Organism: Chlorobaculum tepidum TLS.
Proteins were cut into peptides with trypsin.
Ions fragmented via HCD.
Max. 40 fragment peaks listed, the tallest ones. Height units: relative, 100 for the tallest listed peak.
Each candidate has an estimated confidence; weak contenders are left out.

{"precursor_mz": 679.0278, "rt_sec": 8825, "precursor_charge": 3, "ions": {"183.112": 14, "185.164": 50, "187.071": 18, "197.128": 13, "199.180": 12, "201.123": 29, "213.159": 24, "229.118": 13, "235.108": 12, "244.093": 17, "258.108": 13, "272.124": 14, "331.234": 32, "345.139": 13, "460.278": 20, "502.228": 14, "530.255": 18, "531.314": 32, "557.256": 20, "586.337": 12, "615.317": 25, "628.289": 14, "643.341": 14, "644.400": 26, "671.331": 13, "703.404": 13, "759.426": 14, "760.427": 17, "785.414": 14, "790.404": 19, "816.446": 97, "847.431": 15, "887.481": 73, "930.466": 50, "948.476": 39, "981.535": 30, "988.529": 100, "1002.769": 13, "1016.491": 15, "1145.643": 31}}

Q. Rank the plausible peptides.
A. {"AGESGKLFGTVTAGDIAEALK": "99%"}

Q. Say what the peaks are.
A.
183.112  internal TV-H2O
187.071  internal GE
201.123  internal TV
229.118  internal DI
244.093  internal AGD
258.108  b3+
272.124  internal AEA
331.234  y3+
345.139  b4+
460.278  y4+
530.255  b6+
531.314  y5+
643.341  b7+
644.400  y6+
759.426  y7+
790.404  b8+
816.446  y8+
847.431  b9+
887.481  y9+
930.466  b10-H2O+
948.476  b10+
988.529  y10+

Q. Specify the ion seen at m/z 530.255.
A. The peak at m/z 530.255 is b6+: the first 6 residues (AGESGK), charge 1+.

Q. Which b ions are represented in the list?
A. b3, b4, b6, b7, b8, b9 and b10.

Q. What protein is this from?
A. Large ribosomal subunit protein bL9 (rplI, Q8KAM4), residues 83 to 103.